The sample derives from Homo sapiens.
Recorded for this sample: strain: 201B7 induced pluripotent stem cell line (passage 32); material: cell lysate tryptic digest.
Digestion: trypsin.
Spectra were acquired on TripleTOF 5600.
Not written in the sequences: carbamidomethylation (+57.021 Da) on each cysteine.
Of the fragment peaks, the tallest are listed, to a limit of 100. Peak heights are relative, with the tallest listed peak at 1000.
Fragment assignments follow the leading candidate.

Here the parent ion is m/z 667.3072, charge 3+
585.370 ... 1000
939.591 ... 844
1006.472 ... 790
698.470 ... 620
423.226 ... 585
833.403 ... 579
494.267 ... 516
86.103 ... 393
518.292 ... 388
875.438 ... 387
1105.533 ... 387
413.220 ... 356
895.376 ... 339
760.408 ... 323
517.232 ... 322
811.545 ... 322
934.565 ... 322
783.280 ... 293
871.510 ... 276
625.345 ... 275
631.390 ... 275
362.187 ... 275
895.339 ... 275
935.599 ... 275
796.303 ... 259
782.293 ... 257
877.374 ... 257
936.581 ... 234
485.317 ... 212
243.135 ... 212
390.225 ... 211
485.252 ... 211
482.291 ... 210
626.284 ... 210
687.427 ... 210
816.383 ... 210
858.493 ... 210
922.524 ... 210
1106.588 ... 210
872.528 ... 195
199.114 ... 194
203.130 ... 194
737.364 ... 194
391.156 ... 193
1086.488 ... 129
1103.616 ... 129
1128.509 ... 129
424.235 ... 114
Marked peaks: 518.292 [y5], 631.390 [y6], 760.408 [y7], 782.293 [b6], 875.438 [y8], 877.374 [b7-H2O], 895.376 [b7], 1006.472 [y9]
Interpretation: VFDCMELVMDELQGSVK [strong, 90%]
Formula: C85H138N20O29S3
Monoisotopic mass: 1998.9101 Da
Mass error: -5.1 ppm
Bond coverage: 7 of 16
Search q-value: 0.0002
Protein's organism: Homo sapiens